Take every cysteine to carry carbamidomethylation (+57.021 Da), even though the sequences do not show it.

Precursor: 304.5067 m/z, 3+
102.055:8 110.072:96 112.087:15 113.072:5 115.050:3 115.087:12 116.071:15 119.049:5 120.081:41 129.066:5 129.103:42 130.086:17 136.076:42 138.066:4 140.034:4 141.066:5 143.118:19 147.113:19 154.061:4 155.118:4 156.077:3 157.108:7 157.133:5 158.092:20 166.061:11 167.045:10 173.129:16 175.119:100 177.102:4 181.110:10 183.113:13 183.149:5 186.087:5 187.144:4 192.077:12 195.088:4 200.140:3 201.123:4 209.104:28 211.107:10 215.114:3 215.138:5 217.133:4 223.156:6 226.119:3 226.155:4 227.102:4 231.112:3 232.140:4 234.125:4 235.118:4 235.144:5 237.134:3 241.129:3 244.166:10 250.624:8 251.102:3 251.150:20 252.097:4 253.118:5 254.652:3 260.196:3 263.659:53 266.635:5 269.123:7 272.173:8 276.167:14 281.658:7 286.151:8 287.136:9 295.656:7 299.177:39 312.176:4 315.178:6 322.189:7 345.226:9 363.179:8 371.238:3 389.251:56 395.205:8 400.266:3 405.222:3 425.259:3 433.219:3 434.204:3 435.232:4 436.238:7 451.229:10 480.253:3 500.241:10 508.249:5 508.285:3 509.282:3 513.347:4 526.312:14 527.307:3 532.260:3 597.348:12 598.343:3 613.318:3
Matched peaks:
imm H	110.072
imm R-NH3	112.087
y1-H2O+	157.108
y1-NH3+	158.092
y1+	175.119
y4-H2O++	254.652
y4++	263.659
y2+	276.167
y5++	299.177
LAH internal	322.189
y3-H2O+	371.238
y3+	389.251
y4-NH3+	509.282
y4+	526.312
y5+	597.348
Possible peptides:
1. NSLAHLTR 0.99
Modified residues: none
Elemental formula: C38H66N14O12
Theoretical neutral mass: 910.4985 Da
Precursor error: -0.2 ppm
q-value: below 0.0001
Observed mass: 910.498 Da
Stretches of unproven order: N1-L3

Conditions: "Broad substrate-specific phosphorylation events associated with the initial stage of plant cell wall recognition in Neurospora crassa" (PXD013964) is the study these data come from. Sample origin: Neurospora crassa. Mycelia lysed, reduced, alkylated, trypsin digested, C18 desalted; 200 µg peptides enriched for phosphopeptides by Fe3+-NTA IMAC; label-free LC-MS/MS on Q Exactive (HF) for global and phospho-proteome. Experimental condition: strain: FGSC 2489; genotype: wild type; medium: Vogel's salts, pre-grown on 2% sucrose; treatment: D-galacturonic acid + L-rhamnose; dose: 1 mM each; time: 2 minute. Digestion: trypsin.